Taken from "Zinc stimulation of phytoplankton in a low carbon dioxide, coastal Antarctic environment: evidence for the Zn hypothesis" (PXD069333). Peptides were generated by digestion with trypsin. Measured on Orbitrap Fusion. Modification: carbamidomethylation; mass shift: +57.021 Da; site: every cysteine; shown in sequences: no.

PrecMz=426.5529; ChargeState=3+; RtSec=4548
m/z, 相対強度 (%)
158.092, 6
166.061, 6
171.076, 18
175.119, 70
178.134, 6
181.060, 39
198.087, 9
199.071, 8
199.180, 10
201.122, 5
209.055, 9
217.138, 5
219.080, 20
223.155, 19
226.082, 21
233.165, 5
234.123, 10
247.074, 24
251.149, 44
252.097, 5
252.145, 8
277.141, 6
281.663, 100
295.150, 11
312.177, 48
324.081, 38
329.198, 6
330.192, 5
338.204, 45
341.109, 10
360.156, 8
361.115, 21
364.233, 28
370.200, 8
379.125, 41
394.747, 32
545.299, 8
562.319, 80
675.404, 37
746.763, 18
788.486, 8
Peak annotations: [(175.119, "y(1) +R"), (312.177, "y(2) +H"), (562.319, "y(4) +HL"), (281.663, "y(4)^2+"), (675.404, "y(5) +L"), (338.204, "y(5)^2+"), (788.486, "y(6) +L"), (394.747, "y(6)^2+"), (158.092, "y(1)-NH3"), (295.150, "y(2)-NH3"), (226.082, "b(2)-H2O"), (341.109, "b(3)-H2O"), (219.080, "internal DM-CO"), (223.155, "internal LH-CO"), (247.074, "internal DM"), (251.149, "internal LH"), (360.156, "internal DML"), (361.115, "internal NDM"), (364.233, "internal LLH")]
Candidates:
* ENDMLLHLHR	0.99
Modifications: none
Chemical formula: C54H88N18O16S
Precursor mass error: +1.7 ppm
Bonds covered: 5 of 9
Measured neutral mass: 1276.637 Da